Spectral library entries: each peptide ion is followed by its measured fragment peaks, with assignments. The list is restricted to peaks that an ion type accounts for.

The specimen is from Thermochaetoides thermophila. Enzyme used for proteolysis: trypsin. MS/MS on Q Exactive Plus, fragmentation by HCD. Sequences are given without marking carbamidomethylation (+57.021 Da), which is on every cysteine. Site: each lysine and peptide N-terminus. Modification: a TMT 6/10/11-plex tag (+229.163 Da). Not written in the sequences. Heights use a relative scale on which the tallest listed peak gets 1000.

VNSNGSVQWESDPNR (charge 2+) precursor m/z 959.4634
* 175.118=114 [y1]
* 230.169=160 [cleaved tag]
* 272.134=29 [y2-NH3]
* 301.242=85 [a1]
* 329.237=84 [b1]
* 368.203=33 [y3-H2O]
* 369.186=134 [y3-NH3]
* 386.213=1000 [y3]
* 443.280=65 [b2]
* 502.318=18 [a3]
* 530.312=37 [b3]
* 588.271=54 [y5]
* 644.353=56 [b4]
* 701.377=36 [b5]
* 717.315=22 [y6]
* 760.411=28 [a6]
* 788.409=97 [b6]
* 859.481=24 [a7]
* 887.477=100 [b7]
* 903.393=28 [y7]
* 950.460=38 [p-H2O(2+)]
* 950.953=182 [p-NH3(2+)]
* 1014.429=16 [y8-NH3]
* 1015.533=142 [b8]
* 1031.453=21 [y8]
* 1201.611=32 [b9]
* 1274.569=34 [y11]
* 1330.655=58 [b10]
* 1388.615=19 [y12]
* 1475.655=26 [y13]
* 1514.699=17 [b12-H2O]
* 1515.693=53 [b12-NH3]
* 1532.711=253 [b12]
* 1589.693=62 [y14]
Chance of being right: 99%

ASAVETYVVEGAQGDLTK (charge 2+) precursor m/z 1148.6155
* 230.169=1000 [cleaved tag]
* 273.212=111 [a1]
* 301.206=314 [b1]
* 360.243=88 [a2]
* 376.274=716 [y1]
* 388.238=298 [b2]
* 431.279=209 [a3]
* 459.275=672 [b3]
* 477.321=372 [y2]
* 530.346=159 [a4]
* 558.343=704 [b4]
* 590.406=839 [y3]
* 659.394=161 [a5]
* 687.384=889 [b5]
* 705.431=177 [y4]
* 760.441=79 [a6]
* 762.454=458 [y5]
* 770.424=105 [b6-H2O]
* 788.433=755 [b6]
* 873.483=98 [y6-NH3]
* 890.514=321 [y6]
* 923.500=168 [a7]
* 933.484=293 [b7-H2O]
* 951.496=747 [b7]
* 961.551=198 [y7]
* 1018.570=716 [y8]
* 1022.567=90 [a8]
* 1050.565=904 [b8]
* 1129.600=111 [y9-H2O]
* 1139.611=261 [p-H2O(2+)]
* 1140.115=430 [p-NH3(2+)]
* 1246.682=599 [y10]
* 1278.669=328 [b10]
* 1335.692=151 [b11]
* 1345.748=338 [y11]
* 1406.736=123 [b12]
* 1508.814=202 [y12]
* 1534.799=63 [b13]
* 1609.856=205 [y13]
* 1706.842=79 [b15]
* 1707.852=96 [b15 isotope]
* 1738.903=68 [y14]
* 1739.900=125 [y14 isotope]
Chance of being right: 90%

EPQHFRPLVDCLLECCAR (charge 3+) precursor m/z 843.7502
* 110.071=168 [imm. H]
* 120.081=88 [imm. F]
* 133.043=58 [imm. C(cam)]
* 175.118=169 [y1]
* 230.170=345 [cleaved tag]
* 331.217=233 [a1]
* 359.212=473 [b1]
* 361.193=83 [b4(2+)]
* 504.265=189 [b6-NH3(2+)]
* 512.778=189 [b6(2+)]
* 566.216=177 [y4]
* 584.323=155 [b3]
* 609.336=58 [b8-NH3(2+)]
* 617.848=46 [b8(2+)]
* 695.260=66 [y5]
* 703.369=84 [b4-H2O]
* 721.377=88 [b4]
* 724.895=676 [b10(2+)]
* 804.909=120 [b11(2+)]
* 808.341=110 [y6]
* 837.741=67 [p-H2O(3+)]
* 838.075=235 [p-NH3(3+)]
* 861.451=206 [b12(2+)]
* 868.459=93 [b5]
* 904.929=56 [y14(2+)]
* 917.995=165 [b13(2+)]
* 921.419=64 [y7]
* 973.454=60 [y15(2+)]
* 982.514=246 [b14(2+)]
* 1007.532=55 [b6-NH3]
* 1024.559=64 [b6]
* 1077.502=105 [y17-NH3(2+)]
* 1081.456=489 [y8]
* 1086.016=1000 [y17(2+)]
* 1178.050=139 [b17(2+)]
* 1196.478=126 [y9]
* 1295.540=58 [y10]
* 1505.686=179 [y12]
Chance of being right: 99%

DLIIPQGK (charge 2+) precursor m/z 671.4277
* 230.169=154 [cleaved tag]
* 329.707=16 [y4(2+)]
* 345.196=178 [b1]
* 376.274=37 [y1]
* 430.284=73 [a2]
* 433.295=105 [y2]
* 458.280=287 [b2]
* 543.369=70 [a3]
* 561.353=44 [y3]
* 571.364=564 [b3]
* 640.396=14 [y4-H2O]
* 641.381=16 [y4-NH3]
* 656.453=48 [a4]
* 658.407=1000 [y4]
* 662.420=18 [p-H2O(2+)]
* 662.919=27 [p-NH3(2+)]
* 684.447=462 [b4]
* 771.490=218 [y5]
* 884.575=67 [y6]
* 909.557=22 [b6]
* 997.658=53 [y7]
Chance of being right: 99%

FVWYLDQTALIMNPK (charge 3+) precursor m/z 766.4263
* 101.070=27 [imm. Q]
* 120.080=27 [imm. F]
* 136.075=80 [imm. Y]
* 212.102=109 [internal-NP]
* 229.117=37 [internal-LD]
* 230.170=144 [cleaved tag]
* 237.167=40 [y2(2+)]
* 244.092=59 [internal-DQ]
* 246.089=27 [internal-MN]
* 376.275=257 [y1]
* 377.237=35 [b1]
* 392.180=49 [internal-YLD]
* 473.327=1000 [y2]
* 476.305=134 [b2]
* 587.370=311 [y3]
* 662.385=257 [b3]
* 718.410=518 [y4]
* 825.448=579 [b4]
* 831.495=210 [y5]
* 938.533=507 [b5]
* 944.579=132 [y6]
* 1015.614=51 [y7]
* 1053.557=418 [b6]
* 1116.658=29 [y8]
* 1181.616=110 [b7]
* 1264.655=52 [b8-H2O]
* 1282.663=51 [b8]
* 1335.691=64 [b9-H2O]
* 1353.701=122 [b9]
* 1466.790=80 [b10]
Chance of being right: 99%